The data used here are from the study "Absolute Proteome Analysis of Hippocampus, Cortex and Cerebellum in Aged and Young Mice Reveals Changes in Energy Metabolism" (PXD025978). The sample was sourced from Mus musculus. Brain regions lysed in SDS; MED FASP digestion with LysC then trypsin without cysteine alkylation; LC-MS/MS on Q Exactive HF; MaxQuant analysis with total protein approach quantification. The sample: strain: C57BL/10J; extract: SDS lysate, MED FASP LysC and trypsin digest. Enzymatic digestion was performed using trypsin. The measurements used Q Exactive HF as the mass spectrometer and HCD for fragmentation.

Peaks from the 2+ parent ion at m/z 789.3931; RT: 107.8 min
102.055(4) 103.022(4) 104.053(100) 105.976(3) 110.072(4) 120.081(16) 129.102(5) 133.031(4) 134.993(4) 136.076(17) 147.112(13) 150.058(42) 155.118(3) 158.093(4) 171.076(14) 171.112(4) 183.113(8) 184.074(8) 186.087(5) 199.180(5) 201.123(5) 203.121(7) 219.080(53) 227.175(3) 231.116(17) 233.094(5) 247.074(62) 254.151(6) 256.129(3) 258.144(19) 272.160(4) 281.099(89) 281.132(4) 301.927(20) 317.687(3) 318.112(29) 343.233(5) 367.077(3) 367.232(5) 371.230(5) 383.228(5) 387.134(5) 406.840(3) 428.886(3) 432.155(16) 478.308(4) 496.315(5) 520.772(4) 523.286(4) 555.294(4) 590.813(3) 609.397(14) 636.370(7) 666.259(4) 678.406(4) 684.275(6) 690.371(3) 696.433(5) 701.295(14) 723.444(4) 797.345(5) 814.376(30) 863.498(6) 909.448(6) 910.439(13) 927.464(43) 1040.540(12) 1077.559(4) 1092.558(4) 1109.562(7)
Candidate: DMANPTALLLSAVMM (near certain)
Calculated monoisotopic mass: 1576.7663 Da | Share of listed intensity explained: 74% | Cleavages seen: 9 of 14 | Source protein: Isocitrate dehydrogenase [NAD] subunit alpha, mitochondrial (Idh3a, Q9D6R2) | Location: 300-314 | Protein's organism: Mus musculus | Precursor neutral mass: 1576.772 Da | Termini: one end was not made by the enzyme | Stretches of unproven order: D1-M2, P5-A7, S11-V13
Fragment assignments: {"y1+": 150.058, "y2+": 281.099, "b2+": 247.074, "b3+": 318.112, "b4+": 432.155, "b7+": 701.295, "b8+": 814.376, "b9+": 927.464, "b10+": 1040.540, "b8-NH3+": 797.345, "b9-H2O+": 909.448, "b9-NH3+": 910.439, "b11-H2O+": 1109.562, "a2+": 219.080, "AN-CO internal": 158.093, "AV internal": 171.112, "LS-H2O internal": 183.113, "AN internal": 186.087, "LL-CO internal": 199.180, "LS internal": 201.123, "VM-CO internal": 203.121, "LL internal": 227.175, "VM internal": 231.116, "LSA-H2O internal": 254.151, "SAV internal": 258.144, "LSA internal": 272.160, "LSAV internal": 371.230, "PTAL internal": 383.228, "PTALL internal": 496.315, "PTALLL internal": 609.397, "imm. M": 104.053}